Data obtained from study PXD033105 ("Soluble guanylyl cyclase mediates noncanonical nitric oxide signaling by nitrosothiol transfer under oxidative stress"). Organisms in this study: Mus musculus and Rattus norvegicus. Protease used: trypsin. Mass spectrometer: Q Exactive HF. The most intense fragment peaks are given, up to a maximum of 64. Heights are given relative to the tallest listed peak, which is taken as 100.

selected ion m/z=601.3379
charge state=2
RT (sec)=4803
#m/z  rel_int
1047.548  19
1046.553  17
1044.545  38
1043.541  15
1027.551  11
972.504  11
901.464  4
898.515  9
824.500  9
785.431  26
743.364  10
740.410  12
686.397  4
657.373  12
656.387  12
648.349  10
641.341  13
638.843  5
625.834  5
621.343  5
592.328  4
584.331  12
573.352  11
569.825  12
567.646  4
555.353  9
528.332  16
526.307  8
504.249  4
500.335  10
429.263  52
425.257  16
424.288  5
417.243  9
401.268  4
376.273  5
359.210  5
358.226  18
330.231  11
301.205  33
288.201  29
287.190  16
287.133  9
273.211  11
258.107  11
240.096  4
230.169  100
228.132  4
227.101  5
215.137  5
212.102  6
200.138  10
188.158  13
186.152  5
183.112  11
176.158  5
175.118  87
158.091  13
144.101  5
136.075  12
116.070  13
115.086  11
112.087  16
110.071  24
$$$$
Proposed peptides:
1) [+229.1629]-ANLQELER	confident, 98%
Mods: a TMT 6/10/11-plex tag on the N-terminus | Error: -4.4 ppm | Cleavages seen: 6 of 7 | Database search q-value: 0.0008 | Observed mass: 1200.661 Da | Stretches of unproven order: N2-L3
Assigned peaks: 112.087 = immonium R-NH3; 158.091 = y1-NH3; 175.118 = y1; 230.169 = whole tag; 273.211 = a1; 287.133 = y2-NH3; 301.205 = b1; 417.243 = y3; 500.335 = a3; 528.332 = b3; 592.328 = p-H2O 2+; 656.387 = b4; 785.431 = b5; 898.515 = b6; 901.464 = y7; 1027.551 = b7